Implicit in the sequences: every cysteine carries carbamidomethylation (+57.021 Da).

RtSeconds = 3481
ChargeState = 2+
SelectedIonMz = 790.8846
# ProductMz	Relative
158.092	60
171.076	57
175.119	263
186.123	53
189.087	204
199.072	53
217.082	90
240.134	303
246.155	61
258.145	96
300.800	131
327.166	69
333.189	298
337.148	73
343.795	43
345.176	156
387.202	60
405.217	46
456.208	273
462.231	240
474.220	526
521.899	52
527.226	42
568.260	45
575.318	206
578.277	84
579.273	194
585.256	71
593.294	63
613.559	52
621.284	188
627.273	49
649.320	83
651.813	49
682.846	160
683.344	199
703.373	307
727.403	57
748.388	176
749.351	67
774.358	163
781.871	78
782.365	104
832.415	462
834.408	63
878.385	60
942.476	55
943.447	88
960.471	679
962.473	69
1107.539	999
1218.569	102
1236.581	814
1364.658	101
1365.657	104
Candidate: SEKEFQEQLESAR [almost certain]
PTMs: none; Formula: C66H105N19O26; Theoretical neutral mass: 1579.7478 Da; Precursor mass error: +4.3 ppm; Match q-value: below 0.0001; From protein: Methylcrotonoyl-CoA carboxylase subunit alpha, mitochondrial (Mccc1, Q5I0C3); Precursor neutral mass: 1579.755 Da; Residues whose order the peaks leave open: S1-E2
Assigned peaks: {"1107.539": "y9", "1236.581": "y10", "960.471": "y8", "474.220": "b4", "832.415": "y7", "703.373": "y6", "240.134": "int. EK-H2O", "333.189": "y3", "456.208": "b4-H2O", "175.119": "y1", "462.231": "y4", "575.318": "y5", "189.087": "a2", "683.344": "y11++ isotope", "621.284": "b5", "682.846": "y11++", "345.176": "b3", "1365.657": "y11 isotope", "782.365": "precursor-NH3++", "1218.569": "y10-H2O", "1364.658": "y11", "258.145": "int. EK", "217.082": "b2", "943.447": "y8-NH3", "781.871": "precursor-H2O++", "327.166": "b3-H2O", "749.351": "b6", "593.294": "a5", "246.155": "y2", "878.385": "b7", "158.092": "y1-NH3", "942.476": "y8-H2O", "199.072": "b2-H2O"}

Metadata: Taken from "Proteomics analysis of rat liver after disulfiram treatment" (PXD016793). Organism of origin: Rattus norvegicus. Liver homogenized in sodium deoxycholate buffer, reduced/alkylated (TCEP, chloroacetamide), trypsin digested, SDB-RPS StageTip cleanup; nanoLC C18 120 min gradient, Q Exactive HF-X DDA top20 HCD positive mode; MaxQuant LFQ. Recorded for this sample: strain: Sprague-Dawley; material: liver; treatment: none (standard diet alone); dose: 0 mg/kg body weight; medium: standard diet; time: 12 weeks. The digestion used trypsin. Fragmentation was done with HCD.